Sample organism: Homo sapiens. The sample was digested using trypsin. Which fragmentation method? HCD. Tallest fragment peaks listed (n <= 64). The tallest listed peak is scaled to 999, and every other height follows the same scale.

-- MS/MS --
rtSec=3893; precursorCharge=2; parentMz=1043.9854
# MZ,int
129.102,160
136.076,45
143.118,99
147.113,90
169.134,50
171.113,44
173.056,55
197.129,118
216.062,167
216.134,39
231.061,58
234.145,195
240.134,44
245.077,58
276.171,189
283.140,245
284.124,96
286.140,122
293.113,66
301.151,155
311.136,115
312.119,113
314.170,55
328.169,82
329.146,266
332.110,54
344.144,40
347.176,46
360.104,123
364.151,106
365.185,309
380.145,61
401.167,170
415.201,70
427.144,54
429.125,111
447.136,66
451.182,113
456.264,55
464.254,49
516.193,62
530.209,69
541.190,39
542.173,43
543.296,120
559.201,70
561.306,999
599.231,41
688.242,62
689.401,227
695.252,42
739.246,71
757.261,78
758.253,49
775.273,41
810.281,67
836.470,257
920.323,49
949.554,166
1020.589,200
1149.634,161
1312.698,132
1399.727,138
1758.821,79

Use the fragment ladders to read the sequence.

The precursor's neutral mass is 2085.956 Da, given m/z 1043.9854 and charge 2+.

Starting from water plus a proton (19.018), the y series reads from the C-terminus:
y1 147.113: +128.095 = K
y2 234.145: +87.032 = S
y3 365.185: +131.040 = M
y4 464.254: +99.069 = V
y5 561.306: +97.052 = P
y6 689.401: +128.095 = K
y7 836.470: +147.069 = F
y8 949.554: +113.084 = L/I
y9 1020.589: +71.035 = A
y10 1149.634: +129.045 = E
y11 1312.698: +163.064 = Y
y12 1399.727: +87.029 = S
y ion 1758.821: +359.094 = a gap, not read here
From: last y ion; to: whole peptide (MH+); difference: 328.14 = a gap, not read here

Reading from the N-terminal end, the b series starts at a proton (1.007):
b ion 216.062: +215.055 = a gap, not read here
b ion 329.146: +113.084 = L/I
b ion 559.201: +230.055 = possibly D + D
b ion 688.242: +129.041 = E
b ion 775.273: +87.031 = S

What the steps support is (215.055 Da)L(230.055 Da)ESYEALFKPVMSK; they leave the rest open. L is written for L/I.

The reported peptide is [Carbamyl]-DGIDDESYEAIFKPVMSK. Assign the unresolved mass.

[Carbamyl]-DG weighs 215.054, for the gap of 215.055.
DD weighs 230.054, for the gap of 230.055.
Whole peptide: calculated 2085.956 Da, measured 2085.956.

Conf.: 0.99
Peak labels:
ion	m/z
y1-H2O	129.102
Imm-Y	136.076
int. GI-CO	143.118
y1	147.113
int. PV-CO	169.134
int. GI	171.113
int. PV	197.129
b2	216.062
y2-H2O	216.134
int. DD	231.061
y2	234.145
int. DE	245.077
int. FK	276.171
int. GID	286.140
int. YE	293.113
a3	301.151
b3-H2O	311.136
int. EAI	314.170
int. PVM	328.169
b3	329.146
int. DES	332.110
int. IDD	344.144
y3-H2O	347.176
int. DDE	360.104
int. YEA	364.151
y3	365.185
int. ESY	380.145
int. GIDD	401.167
int. PVMS	415.201
int. DDES	447.136
int. SYEA	451.182
int. KPVM	456.264
y4	464.254
b5-H2O	541.190
y5-H2O	543.296
b5	559.201
y5	561.306
b6	688.242
y6	689.401
b7-H2O	757.261
b7	775.273
y7	836.470
b8-H2O	920.323
y8	949.554
y9	1020.589
y10	1149.634
y11	1312.698
y12	1399.727
y15	1758.821